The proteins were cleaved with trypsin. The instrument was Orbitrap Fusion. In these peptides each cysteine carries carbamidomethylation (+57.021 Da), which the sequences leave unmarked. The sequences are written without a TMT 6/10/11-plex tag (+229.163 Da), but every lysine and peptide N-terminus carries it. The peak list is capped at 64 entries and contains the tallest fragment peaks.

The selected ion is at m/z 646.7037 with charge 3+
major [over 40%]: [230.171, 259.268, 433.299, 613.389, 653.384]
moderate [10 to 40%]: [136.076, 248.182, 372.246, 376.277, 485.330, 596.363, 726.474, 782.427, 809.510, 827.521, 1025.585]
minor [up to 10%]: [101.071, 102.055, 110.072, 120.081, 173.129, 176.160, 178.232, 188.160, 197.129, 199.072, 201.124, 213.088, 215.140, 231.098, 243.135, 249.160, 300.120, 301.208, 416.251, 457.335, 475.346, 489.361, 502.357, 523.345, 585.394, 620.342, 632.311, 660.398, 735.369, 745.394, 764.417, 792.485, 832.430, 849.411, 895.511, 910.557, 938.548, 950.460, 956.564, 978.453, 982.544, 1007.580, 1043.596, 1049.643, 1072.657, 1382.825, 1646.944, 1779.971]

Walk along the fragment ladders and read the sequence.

With a charge of 3+, the precursor at m/z 646.7037 amounts to 1937.089 Da as a neutral molecule.

y series, read from the C-terminus, beginning at water plus a proton (19.018):
y1 376.277: +357.259 = K(+229.16)
y2 433.299: +57.022 = G
y3 596.363: +163.064 = Y
y4 653.384: +57.021 = G
y5 782.427: +129.043 = E
y6 895.511: +113.084 = L/I
y7 982.544: +87.033 = S
Gap from the last y ion to MH+: 955.55 = a gap of unknown composition

Beginning at a proton (1.007), read the b ions from the N-terminus:
b1 301.208: +300.201 = A with the terminal +229.16
b2 372.246: +71.038 = A
b3 485.330: +113.084 = L/I
b4 613.389: +128.059 = Q
b5 726.474: +113.085 = L/I
b6 827.521: +101.047 = T
b7 956.564: +129.043 = E
b8 1043.596: +87.032 = S

Match = AAIQLTESLEGYGK, mass (calc.) = 1937.088 Da. Caveat: nothing in these steps tells L from I.

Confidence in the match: 0.99
Peaks accounted for:
  101.071 Imm-Q
  102.055 Imm-E
  136.076 Imm-Y
  173.129 internal-SL-CO
  197.129 internal-LT-H2O
  201.124 internal-SL
  213.088 internal-TE-H2O
  215.140 internal-LT
  230.171 cleaved tag
  231.098 internal-TE
  243.135 internal-LE
  301.208 b(1)
  372.246 b(2)
  376.277 y(1)
  433.299 y(2)
  457.335 a(3)
  485.330 b(3)
  585.394 a(4)
  596.363 y(3)
  613.389 b(4)
  653.384 y(4)
  726.474 b(5)
  764.417 y(5)-H2O
  782.427 y(5)
  809.510 b(6)-H2O
  827.521 b(6)
  895.511 y(6)
  938.548 b(7)-H2O
  956.564 b(7)
  982.544 y(7)
  1025.585 b(8)-H2O
  1043.596 b(8)